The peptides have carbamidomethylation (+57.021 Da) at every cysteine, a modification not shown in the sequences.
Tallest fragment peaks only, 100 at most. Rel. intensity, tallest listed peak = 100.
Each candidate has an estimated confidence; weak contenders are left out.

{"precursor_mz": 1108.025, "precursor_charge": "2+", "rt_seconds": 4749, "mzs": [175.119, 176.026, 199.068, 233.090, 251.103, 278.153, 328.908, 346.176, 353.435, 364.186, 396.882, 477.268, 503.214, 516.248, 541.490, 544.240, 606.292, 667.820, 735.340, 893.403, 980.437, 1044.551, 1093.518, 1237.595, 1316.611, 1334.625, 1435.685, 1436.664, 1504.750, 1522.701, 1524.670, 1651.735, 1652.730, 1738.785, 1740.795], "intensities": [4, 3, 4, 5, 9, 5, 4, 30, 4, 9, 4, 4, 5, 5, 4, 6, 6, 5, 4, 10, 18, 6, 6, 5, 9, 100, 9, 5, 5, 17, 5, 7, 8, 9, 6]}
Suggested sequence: YSILSESTPGSLSGTEQAEMK - 0.99
Modifications: none | Chemical formula: C93H151N23O37S | Explained intensity: 79% | Bond coverage: 13 of 20 | Protein: Ankyrin-1 (ANK1, P16157) | Protein positions: 1386-1406 | Taxon: Homo sapiens | Observed mass: 2214.035 Da
Labelled peaks: 278.153: y2, 606.292: y5, 735.340: y6, 893.403: y8, 980.437: y9, 1093.518: y10, 1334.625: y13, 667.820: y13(2+), 1435.685: y14, 1522.701: y15, 1651.735: y16, 1738.785: y17, 251.103: b2, 364.186: b3, 477.268: b4, 1316.611: y13-H2O, 233.090: b2-H2O, 346.176: b3-H2O, 1652.730: y16 iso1

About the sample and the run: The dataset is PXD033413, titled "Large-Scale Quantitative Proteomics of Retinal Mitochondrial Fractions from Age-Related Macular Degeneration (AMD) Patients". organism=Homo sapiens. Sample details: material: retinal pigment epithelium, organelle-enriched fraction; clinical group: early AMD (Minnesota Grading System stage 2). Proteolysis: trypsin. The instrument in this experiment was Orbitrap Fusion Lumos.